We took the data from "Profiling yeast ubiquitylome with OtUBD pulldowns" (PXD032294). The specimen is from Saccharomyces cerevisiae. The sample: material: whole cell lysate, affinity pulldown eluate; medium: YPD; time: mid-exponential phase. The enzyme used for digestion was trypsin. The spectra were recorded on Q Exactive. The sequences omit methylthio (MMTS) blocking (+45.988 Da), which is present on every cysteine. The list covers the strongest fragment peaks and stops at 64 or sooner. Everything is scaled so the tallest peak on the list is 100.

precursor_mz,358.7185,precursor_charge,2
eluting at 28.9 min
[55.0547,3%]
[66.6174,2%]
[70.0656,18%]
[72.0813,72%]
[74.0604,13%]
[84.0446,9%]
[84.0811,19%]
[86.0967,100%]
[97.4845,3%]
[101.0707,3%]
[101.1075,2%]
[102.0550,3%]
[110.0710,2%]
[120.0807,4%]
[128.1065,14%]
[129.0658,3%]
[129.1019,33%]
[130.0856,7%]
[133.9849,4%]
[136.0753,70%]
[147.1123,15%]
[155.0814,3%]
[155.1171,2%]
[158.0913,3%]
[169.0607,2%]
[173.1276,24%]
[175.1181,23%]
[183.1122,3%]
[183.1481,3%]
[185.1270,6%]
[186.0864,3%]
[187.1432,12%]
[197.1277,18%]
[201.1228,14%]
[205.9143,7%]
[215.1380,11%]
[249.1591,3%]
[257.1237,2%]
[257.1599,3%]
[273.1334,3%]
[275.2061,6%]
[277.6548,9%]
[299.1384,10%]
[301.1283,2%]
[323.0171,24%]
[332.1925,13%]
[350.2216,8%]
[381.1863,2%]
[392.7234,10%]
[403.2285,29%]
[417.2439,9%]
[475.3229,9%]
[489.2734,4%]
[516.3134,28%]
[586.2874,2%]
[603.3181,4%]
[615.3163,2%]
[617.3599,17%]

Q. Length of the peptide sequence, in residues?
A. 7 residues in total.

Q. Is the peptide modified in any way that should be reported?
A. None.

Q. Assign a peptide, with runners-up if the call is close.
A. VTIAGQK (firm, 99%)

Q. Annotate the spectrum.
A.
| m/z | ion |
|---|---|
| 72.0813 | imm V |
| 74.0604 | imm T |
| 84.0446 | imm Q-NH3 |
| 84.0811 | imm K-NH3 |
| 86.0967 | imm L/I |
| 101.0707 | imm Q |
| 101.1075 | imm K |
| 129.0658 | int AG |
| 129.1019 | y(1)-H2O |
| 130.0856 | y(1)-NH3 |
| 147.1123 | y(1) |
| 158.0913 | int GQ-CO |
| 173.1276 | a(2) |
| 183.1122 | b(2)-H2O |
| 185.1270 | int IA |
| 186.0864 | int GQ |
| 187.1432 | int TI-CO |
| 197.1277 | int TI-H2O |
| 201.1228 | b(2) |
| 215.1380 | int TI |
| 257.1237 | int AGQ |
| 257.1599 | y(2)-H2O |
| 332.1925 | y(3) |
| 403.2285 | y(4) |
| 516.3134 | y(5) |
| 617.3599 | y(6) |

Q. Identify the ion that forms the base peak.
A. m/z 86.0967 is imm L/I: the immonium ion of leucine or isoleucine.

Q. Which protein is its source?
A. Ribosome quality control complex subunit 2 (RQC2, Q12532), residues 1016 to 1022.

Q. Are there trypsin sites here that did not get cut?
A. Count: 0.

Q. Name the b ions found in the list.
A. b2.